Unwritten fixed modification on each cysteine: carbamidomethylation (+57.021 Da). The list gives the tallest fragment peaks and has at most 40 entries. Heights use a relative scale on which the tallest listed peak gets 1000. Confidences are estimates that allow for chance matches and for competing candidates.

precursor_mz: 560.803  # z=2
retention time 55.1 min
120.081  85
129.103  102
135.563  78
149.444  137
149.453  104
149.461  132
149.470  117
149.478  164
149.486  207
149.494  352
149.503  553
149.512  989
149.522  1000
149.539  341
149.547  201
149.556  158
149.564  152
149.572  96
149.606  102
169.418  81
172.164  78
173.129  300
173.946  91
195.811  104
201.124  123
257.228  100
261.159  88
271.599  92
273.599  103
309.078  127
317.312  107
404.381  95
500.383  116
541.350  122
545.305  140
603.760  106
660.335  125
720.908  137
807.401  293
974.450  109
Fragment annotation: imm. F (120.08) | y1-H2O (129.10) | a2 (173.13) | b2 (201.12) | y2 (261.16) | y5 (545.31) | y6 (660.34) | y7 (807.40)
Candidates:
* LSIFDNAVNK (90%)
Intensity explained: 16% | Bonds covered: 5 of 9 | From protein: Uncharacterized protein (PBANKA_0406200, A0A509AFD5) | Protein positions: 182-191 | Species: Plasmodium berghei | Precursor neutral mass: 1119.591 Da

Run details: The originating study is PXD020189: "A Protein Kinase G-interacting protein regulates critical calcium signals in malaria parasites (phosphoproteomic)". The sample comes from Plasmodium berghei ANKA. Recorded for this sample: strain: ANKA. Proteolysis: trypsin. These spectra were measured on Orbitrap Fusion Lumos.